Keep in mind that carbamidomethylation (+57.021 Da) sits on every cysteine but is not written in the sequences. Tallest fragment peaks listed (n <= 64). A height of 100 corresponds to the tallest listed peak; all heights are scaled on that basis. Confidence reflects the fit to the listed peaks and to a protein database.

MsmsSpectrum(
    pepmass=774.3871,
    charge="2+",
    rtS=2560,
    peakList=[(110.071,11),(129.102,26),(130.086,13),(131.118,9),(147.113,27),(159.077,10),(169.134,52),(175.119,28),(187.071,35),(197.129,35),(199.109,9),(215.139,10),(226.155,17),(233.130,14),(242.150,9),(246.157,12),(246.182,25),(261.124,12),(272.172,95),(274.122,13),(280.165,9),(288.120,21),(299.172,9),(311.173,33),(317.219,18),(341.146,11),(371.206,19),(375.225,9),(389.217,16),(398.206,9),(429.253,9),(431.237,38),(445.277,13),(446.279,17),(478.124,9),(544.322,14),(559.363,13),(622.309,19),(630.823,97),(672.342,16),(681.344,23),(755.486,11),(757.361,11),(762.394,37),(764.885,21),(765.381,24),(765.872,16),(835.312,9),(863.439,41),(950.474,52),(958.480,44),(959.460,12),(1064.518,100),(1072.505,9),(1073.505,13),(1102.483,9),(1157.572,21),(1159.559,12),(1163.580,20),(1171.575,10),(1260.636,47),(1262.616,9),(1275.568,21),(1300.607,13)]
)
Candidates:
  GETPVNSTMSIGQAR 0.99
Mods: none; Precursor mass error: +12.1 ppm; Intensity explained: 53%; Residues whose order the peaks leave open: G1-E2, M9-S10, G12-Q13
Assignments: 175.119 is y1; 246.157 is y2; 431.237 is y4; 544.322 is y5; 762.394 is y7; 863.439 is y8; 950.474 is y9; 1064.518 is y10; 1163.580 is y11; 1260.636 is y12; 630.823 is y12++; 681.344 is y13++; 187.071 is b2; 288.120 is b3; 622.309 is y12-NH3++; 672.342 is y13-H2O++; 159.077 is a2; 765.872 is precursor-NH3++; 169.134 is int(PV-CO); 197.129 is int(PV); 199.109 is int(TP); 299.172 is int(IGQ); 311.173 is int(PVN); 398.206 is int(PVNS)

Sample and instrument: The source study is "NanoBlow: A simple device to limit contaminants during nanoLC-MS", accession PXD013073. Sample: Mus musculus. The study tests a simple gas-curtain device (NanoBlow) that keeps contaminant ions out of the mass spectrometer inlet during nanoLC-MS. A mouse brain tryptic digest was injected repeatedly at two peptide loads to follow contaminant build-up and peptide identifications over many injections. Sample details: material: brain tryptic digest; dose: 100 ng peptide injected. The protein sample was treated with trypsin for digestion. Which instrument and fragmentation? Q Exactive and HCD.